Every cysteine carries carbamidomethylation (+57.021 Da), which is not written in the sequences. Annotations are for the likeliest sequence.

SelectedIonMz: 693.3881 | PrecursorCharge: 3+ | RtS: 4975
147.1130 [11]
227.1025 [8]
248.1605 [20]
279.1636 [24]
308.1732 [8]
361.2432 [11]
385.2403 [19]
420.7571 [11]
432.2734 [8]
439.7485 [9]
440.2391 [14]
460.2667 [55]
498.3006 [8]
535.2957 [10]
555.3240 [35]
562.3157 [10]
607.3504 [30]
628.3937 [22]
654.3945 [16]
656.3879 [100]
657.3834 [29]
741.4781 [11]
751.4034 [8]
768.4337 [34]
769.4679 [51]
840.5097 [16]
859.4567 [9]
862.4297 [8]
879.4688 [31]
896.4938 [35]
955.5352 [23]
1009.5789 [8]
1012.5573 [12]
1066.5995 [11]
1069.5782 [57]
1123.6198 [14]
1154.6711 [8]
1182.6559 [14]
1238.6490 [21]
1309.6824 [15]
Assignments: 147.11 [y(1)] | 248.16 [y(2)] | 279.16 [b(5)^2] | 308.17 [int(GHI)] | 361.24 [y(3)] | 385.24 [b(7)^2] | 420.76 [b(8)^2] | 432.27 [a(4)] | 439.75 [y(8)-H2O^2] | 440.24 [y(8)-NH3^2] | 460.27 [b(4)] | 498.30 [y(4)] | 535.30 [b(11)^2] | 555.32 [y(5)] | 562.32 [y(11)^2] | 628.39 [a(6)] | 654.39 [y(6)] | 656.39 [b(6)] | 741.48 [a(7)] | 751.40 [y(7)-NH3] | 768.43 [y(7)] | 769.47 [b(7)] | 840.51 [b(8)] | 859.46 [b(17)^2] | 879.47 [y(8)-NH3] | 896.49 [y(8)] | 955.54 [b(9)] | 1009.58 [y(9)] | 1012.56 [b(10)] | 1066.60 [y(10)] | 1069.58 [b(11)] | 1123.62 [y(11)] | 1154.67 [a(12)] | 1182.66 [b(12)] | 1238.65 [y(12)] | 1309.68 [y(13)]
Match: RFGVPVLADGGIQNVGHITK
Confidence: secure
Close rivals: -
Modifications: none
Elemental formula: C93H152N28O26
Precursor mass error: -0.4 ppm
Backbone bonds with an ion: 16 of 19
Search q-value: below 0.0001
Source protein: Inosine-5'-monophosphate dehydrogenase (NEMVEDRAFT_v1g177384, A7RG06)
Position in protein: 356-375
Species: Nematostella vectensis
Neutral mass: 2077.142 Da
Stretches of unproven order: R1-V4

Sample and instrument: The material is from Nematostella vectensis. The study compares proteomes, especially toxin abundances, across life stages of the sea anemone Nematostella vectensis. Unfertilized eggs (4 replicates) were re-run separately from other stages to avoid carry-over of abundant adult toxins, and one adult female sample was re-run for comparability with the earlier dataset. Proteolysis was carried out with trypsin. Acquired on Q Exactive with HCD.